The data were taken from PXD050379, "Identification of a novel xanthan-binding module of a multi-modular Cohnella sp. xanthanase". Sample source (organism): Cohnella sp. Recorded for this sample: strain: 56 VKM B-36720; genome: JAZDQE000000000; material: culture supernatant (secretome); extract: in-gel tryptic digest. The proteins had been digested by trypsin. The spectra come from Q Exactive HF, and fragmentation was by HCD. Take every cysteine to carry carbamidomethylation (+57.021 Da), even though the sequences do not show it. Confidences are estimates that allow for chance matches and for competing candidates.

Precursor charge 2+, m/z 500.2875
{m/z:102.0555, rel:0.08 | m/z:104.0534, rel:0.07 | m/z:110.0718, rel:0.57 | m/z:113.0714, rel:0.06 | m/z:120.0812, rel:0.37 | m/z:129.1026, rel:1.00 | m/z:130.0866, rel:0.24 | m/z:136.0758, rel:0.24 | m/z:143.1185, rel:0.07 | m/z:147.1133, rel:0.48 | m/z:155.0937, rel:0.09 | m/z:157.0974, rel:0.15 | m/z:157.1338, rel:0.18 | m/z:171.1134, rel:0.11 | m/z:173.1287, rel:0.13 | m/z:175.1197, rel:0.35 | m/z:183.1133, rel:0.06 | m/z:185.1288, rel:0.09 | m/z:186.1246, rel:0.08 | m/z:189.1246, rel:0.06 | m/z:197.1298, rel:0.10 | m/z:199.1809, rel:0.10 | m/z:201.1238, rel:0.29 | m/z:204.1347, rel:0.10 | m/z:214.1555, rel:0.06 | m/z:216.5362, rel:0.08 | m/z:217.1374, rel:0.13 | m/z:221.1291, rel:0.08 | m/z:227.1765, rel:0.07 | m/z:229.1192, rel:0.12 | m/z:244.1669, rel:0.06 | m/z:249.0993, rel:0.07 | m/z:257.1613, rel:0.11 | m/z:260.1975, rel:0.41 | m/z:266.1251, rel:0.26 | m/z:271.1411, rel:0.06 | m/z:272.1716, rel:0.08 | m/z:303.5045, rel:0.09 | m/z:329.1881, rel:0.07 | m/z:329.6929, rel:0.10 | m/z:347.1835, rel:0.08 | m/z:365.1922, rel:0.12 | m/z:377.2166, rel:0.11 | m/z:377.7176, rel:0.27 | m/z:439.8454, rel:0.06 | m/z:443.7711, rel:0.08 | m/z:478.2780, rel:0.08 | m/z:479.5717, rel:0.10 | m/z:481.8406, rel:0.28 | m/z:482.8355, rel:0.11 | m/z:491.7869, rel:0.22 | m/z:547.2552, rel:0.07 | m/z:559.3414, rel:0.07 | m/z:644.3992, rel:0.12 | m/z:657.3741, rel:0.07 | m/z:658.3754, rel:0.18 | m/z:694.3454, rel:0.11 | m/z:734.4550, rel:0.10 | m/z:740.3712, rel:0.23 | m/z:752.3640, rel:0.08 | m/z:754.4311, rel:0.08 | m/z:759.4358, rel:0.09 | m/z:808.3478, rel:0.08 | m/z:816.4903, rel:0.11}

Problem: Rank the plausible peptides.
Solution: HQVIFDLK [very high]

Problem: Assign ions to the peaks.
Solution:
m/z 110.0718: immonium H
m/z 120.0812: immonium F
m/z 129.1026: y_1-H2O
m/z 130.0866: y_1-NH3
m/z 147.1133: y_1
m/z 249.0993: b_2-NH3
m/z 260.1975: y_2
m/z 266.1251: b_2
m/z 347.1835: b_3-H2O
m/z 365.1922: b_3
m/z 478.2780: b_4
m/z 740.3712: b_6

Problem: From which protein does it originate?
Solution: Dabb family protein (KB449_21855, A0ABT6TL76, Cohnella hashimotonis), residues 11 to 18.

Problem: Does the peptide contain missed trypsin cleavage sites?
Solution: No missed sites.

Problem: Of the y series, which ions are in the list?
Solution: y1 and y2.